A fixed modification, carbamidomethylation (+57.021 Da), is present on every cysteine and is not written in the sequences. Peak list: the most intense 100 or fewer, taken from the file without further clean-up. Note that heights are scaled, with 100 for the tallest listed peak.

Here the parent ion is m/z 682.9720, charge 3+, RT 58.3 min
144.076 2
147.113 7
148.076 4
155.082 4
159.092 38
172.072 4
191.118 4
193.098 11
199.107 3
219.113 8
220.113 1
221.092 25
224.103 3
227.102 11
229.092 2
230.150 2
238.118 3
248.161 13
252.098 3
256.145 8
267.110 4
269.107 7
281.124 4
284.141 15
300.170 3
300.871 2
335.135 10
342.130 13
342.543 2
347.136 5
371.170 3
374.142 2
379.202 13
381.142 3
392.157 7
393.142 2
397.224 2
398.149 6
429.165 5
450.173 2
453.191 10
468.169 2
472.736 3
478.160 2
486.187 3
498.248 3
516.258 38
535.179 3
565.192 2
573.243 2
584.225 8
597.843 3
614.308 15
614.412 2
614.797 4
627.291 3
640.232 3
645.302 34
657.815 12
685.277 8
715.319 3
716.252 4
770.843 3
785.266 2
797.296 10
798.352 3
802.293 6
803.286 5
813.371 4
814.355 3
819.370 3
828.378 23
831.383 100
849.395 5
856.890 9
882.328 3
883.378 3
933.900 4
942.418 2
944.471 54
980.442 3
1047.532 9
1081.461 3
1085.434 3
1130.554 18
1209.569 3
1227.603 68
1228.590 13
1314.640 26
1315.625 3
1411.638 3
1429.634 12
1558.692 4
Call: YGNGPEDSPWLWEHMTK (confidence 0.99)
Modifications: none; Precursor error: +0.0 ppm; Explained intensity: 83%; Bond coverage: 16 of 16; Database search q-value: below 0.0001; Protein match: Glycogen debranching enzyme (SMACR_01428, A0A8S8ZXT7); Species: Sordaria macrospora
Peak identities: 144.076: int(GN-CO), 147.113: y1, 155.082: int(GP), 159.092: imm W, 172.072: int(GN), 193.098: a2, 199.107: int(PE-CO), 221.092: b2, 227.102: int(PE), 229.092: int(GNG), 230.150: y2-H2O, 248.161: y2, 256.145: int(PW-CO), 267.110: int(EH), 269.107: int(HM), 284.141: int(PW), 300.170: int(WL), 335.135: b3, 342.130: int(PED), 371.170: int(SPW), 374.142: b4-H2O, 379.202: y3, 392.157: b4, 397.224: int(PWL), 398.149: int(EHM), 453.191: int(WEH), 472.736: y7++, 498.248: y4-H2O, 516.258: y4, 584.225: int(WEHM), 614.308: y9++, 627.291: y5-H2O, 645.302: y5, 657.815: y10++, 716.252: b7-NH3, 770.843: y12-H2O++, 802.293: b8-H2O, 803.286: b8-NH3, 813.371: y6-H2O, 814.355: y6-NH3, 819.370: y13-H2O++, 828.378: y13++, 831.383: y6, 856.890: y14++, 933.900: y16-NH3++, 942.418: y16++, 944.471: y7, 1085.434: b10-H2O, 1130.554: y8, 1209.569: y9-H2O, 1227.603: y9, 1314.640: y10, 1411.638: y11-H2O, 1429.634: y11, 1558.692: y12

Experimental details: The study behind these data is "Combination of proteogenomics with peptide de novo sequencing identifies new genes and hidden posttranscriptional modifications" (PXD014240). The sample analysed here came from Sordaria macrospora. Recorded for this sample: strain: R19027 (wild type); genotype: wild type; genome: PRJNA391581; material: mycelium; time: 7 days; medium: BMM liquid medium; method: trypsin digestion, pH 8. Digested with trypsin.